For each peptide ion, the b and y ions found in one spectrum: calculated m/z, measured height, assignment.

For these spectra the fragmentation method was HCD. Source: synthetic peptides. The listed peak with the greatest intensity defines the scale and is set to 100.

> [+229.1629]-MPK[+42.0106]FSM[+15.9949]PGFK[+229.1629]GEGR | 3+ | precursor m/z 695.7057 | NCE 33
175.119 12 y1
232.140 50 y2
314.688 15 b3²⁺
361.211 100 b1
388.222 6 b4²⁺
418.204 8 y4
431.738 7 b5²⁺
458.263 2 b2
461.769 2 y6²⁺
505.256 1 b6²⁺
538.806 33 y8²⁺
612.324 2 y9²⁺
628.369 18 b3
655.827 2 b9²⁺
729.374 3 y11²⁺
775.437 8 b4
814.427 2 y12²⁺
834.456 5 b10²⁺
862.469 7 b5
862.953 25 y13²⁺
927.488 4 b12²⁺
955.999 3 b13²⁺
979.552 2 y7
1009.505 3 b6
1076.605 9 y8

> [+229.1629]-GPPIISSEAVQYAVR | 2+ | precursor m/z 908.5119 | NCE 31
175.119 44 y1
274.187 4 y2
287.192 100 b1
345.224 5 y3
384.244 25 b2
481.297 2 b3
508.288 10 y4
594.381 45 b4
636.346 9 y5
707.465 33 b5
716.893 5 y13²⁺
735.415 5 y6
765.420 98 y14²⁺
794.497 11 b6
806.452 24 y7
881.529 4 b7
935.495 5 y8
1010.572 13 b8
1022.527 12 y9
1081.609 11 b9
1109.559 28 y10
1180.677 11 b10
1222.643 18 y11
1308.736 5 b11
1335.727 2 y12
1432.779 9 y13
1529.832 7 y14
1542.837 1 b13

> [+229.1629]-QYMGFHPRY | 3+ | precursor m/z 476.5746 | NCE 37
120.081 52 imm(F)
182.081 32 y1
286.651 8 y4²⁺
338.182 10 y2
358.229 89 b1
435.235 100 y3
521.292 87 b2
572.294 31 y4
652.333 28 b3
709.354 88 b4
719.362 9 y5
776.384 36 y6
856.422 23 b5
907.424 8 y7
1070.488 6 y8

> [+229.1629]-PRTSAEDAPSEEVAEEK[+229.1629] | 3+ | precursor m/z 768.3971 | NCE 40
371.724 2 b5²⁺
376.276 43 y1
436.245 10 b6²⁺
483.324 2 b2
493.759 100 b7²⁺
505.318 32 y2
529.277 28 b8²⁺
577.804 19 b9²⁺
621.320 18 b10²⁺
634.361 36 y3
685.841 21 b11²⁺
705.398 69 y4
750.362 22 b12²⁺
804.466 22 y5
871.484 8 b6
933.509 11 y6
986.510 77 b7
1057.548 32 b8
1062.552 7 y7
1149.584 8 y8
1246.636 3 y9
1370.675 4 b11
1499.718 4 b12

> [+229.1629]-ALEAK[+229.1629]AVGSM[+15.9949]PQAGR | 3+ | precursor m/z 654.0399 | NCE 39
175.119 72 y1
216.122 2 y4²⁺
232.140 16 y2
264.648 3 y5²⁺
301.207 88 b1
303.178 16 y3
414.291 39 b2
431.236 3 y4
486.318 77 b5²⁺
521.837 100 b6²⁺
528.289 56 y5
543.334 58 b3
571.371 86 b7²⁺
599.882 44 b8²⁺
614.371 23 b4
643.398 94 b9²⁺
709.393 8 y12²⁺
716.915 22 b10²⁺
819.378 6 y8
829.471 3 b12²⁺
830.456 3 y14²⁺
893.500 3 b14²⁺
989.483 3 y10

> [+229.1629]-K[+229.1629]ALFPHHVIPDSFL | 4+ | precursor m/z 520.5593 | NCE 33
132.102 44 y1
279.170 10 y2
294.218 1 b1²⁺
329.736 1 b2²⁺
384.915 2 b6³⁺
386.278 3 b3²⁺
430.601 75 b7³⁺
459.812 8 b4²⁺
463.624 100 b8³⁺
501.318 87 b9³⁺
508.339 3 b5²⁺
533.669 2 b10³⁺
572.012 19 b11³⁺
576.868 59 b6²⁺
601.022 11 b12³⁺
645.398 28 b7²⁺
650.045 2 b13³⁺
694.932 33 b8²⁺
751.474 34 b9²⁺
857.514 2 b11²⁺
901.030 1 b12²⁺
918.618 3 b4
1152.729 2 b6

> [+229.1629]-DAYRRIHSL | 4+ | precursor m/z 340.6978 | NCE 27
110.071 19 imm(H)
132.102 18 y1
219.134 12 y2
297.838 7 b5³⁺
313.193 1 y5²⁺
335.533 4 b6³⁺
339.198 7 y8³⁺
345.197 41 b1
368.203 2 b4²⁺
381.219 100 b7³⁺
410.230 40 b8³⁺
416.234 89 b2
446.254 7 b5²⁺
472.775 3 y7²⁺
502.796 12 b6²⁺
571.325 2 b7²⁺
579.298 1 b3

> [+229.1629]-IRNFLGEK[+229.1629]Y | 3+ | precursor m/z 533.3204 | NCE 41
182.081 6 y1
250.181 17 b2²⁺
307.203 17 b3²⁺
343.254 13 b1
380.737 10 b4²⁺
437.279 6 b5²⁺
465.790 6 b6²⁺
499.355 7 b2
530.311 18 b7²⁺
539.339 42 y2
613.398 4 b3
628.353 5 y8²⁺
668.382 15 y3
725.403 100 y4
760.467 6 b4
838.487 23 y5
873.551 6 b5
930.572 6 b6
985.556 7 y6
1059.615 21 b7
1099.599 6 y7

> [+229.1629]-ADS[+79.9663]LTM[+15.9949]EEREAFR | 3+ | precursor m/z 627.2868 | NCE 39
175.119 78 y1
301.207 56 b1
322.187 10 y2
339.688 37 y5²⁺
393.224 29 y3
404.209 100 y6²⁺
416.234 48 b2
468.730 13 y7²⁺
522.267 23 y4
649.314 7 y10²⁺
807.411 4 y6

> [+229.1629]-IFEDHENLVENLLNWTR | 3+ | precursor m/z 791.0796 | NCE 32
175.119 4 y1
276.167 3 y2
343.254 2 b1
436.229 25 b5²⁺
462.246 4 y3
490.323 1 b2
500.750 38 b6²⁺
557.772 100 b7²⁺
576.289 10 y4
614.314 55 b8²⁺
619.365 6 b3
663.848 14 b9²⁺
689.373 14 y5
728.370 12 b10²⁺
734.392 26 b4
785.391 33 b11²⁺
802.457 7 y6
819.423 3 y13²⁺
841.933 8 b12²⁺
871.451 6 b5
898.475 2 b13²⁺
916.500 18 y7
955.497 1 b14²⁺
1000.494 3 b6
1045.542 39 y8
1114.537 1 b7
1144.611 27 y9
1227.621 1 b8
1257.695 8 y10
1371.738 11 y11
1500.781 3 y12

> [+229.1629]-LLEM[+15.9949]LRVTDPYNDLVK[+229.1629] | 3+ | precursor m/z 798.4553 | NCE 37
343.254 29 b1
376.276 65 y1
456.338 15 b2
475.344 25 y2
501.304 4 b6²⁺
539.311 4 y7²⁺
585.381 17 b3
588.428 46 y3
658.876 60 b9²⁺
703.455 12 y4
732.416 6 b4
774.933 2 y11²⁺
817.498 15 y5
831.475 6 y12²⁺
845.500 2 b5
903.469 10 b13²⁺
980.561 6 y6
1009.545 2 b15²⁺
1077.614 100 y7
1192.641 4 y8
1293.689 4 y9

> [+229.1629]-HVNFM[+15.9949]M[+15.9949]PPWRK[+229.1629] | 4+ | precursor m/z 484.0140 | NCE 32
184.118 13 b1²⁺
233.652 6 b2²⁺
290.674 66 b3²⁺
304.859 4 y5³⁺
353.871 1 y6³⁺
364.208 20 b4²⁺
367.229 100 b1
376.276 5 y1
408.258 9 y4²⁺
437.726 10 b5²⁺
451.905 6 y8³⁺
456.784 68 y5²⁺
466.298 29 b2
489.919 1 y9³⁺
511.243 2 b6²⁺
530.302 39 y6²⁺
580.340 27 b3
603.820 18 y7²⁺
677.354 20 y8²⁺
727.409 5 b4
734.376 11 y9²⁺
874.444 1 b5
912.562 2 y5